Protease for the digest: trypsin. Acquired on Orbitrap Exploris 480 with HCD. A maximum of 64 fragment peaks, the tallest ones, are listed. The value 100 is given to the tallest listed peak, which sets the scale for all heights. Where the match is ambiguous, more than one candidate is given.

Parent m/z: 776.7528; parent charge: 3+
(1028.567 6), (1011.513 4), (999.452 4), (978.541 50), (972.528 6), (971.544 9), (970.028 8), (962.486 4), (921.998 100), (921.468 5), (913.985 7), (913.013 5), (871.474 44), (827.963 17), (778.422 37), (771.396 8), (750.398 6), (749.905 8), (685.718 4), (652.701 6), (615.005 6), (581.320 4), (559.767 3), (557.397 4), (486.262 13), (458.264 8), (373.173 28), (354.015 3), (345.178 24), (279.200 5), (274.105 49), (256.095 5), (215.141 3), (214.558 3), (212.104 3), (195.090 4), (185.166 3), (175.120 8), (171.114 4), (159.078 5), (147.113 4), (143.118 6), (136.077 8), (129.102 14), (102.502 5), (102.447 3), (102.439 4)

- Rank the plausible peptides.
  TGDVITSVGGQKVDNANDLLRR, near certain

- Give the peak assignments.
  159.078 is b2 | 175.120 is y1 | 215.141 is int IT | 256.095 is b3-H2O | 274.105 is b3 | 279.200 is y4++ | 345.178 is a4 | 373.173 is b4 | 458.264 is a5 | 486.262 is b5 | 557.397 is y4 | 685.718 is y19+++ | 749.905 is y13++ | 778.422 is y14++ | 827.963 is y15++ | 871.474 is y16++ | 921.998 is y17++ | 970.028 is y18-NH3++ | 971.544 is y8 | 978.541 is y18++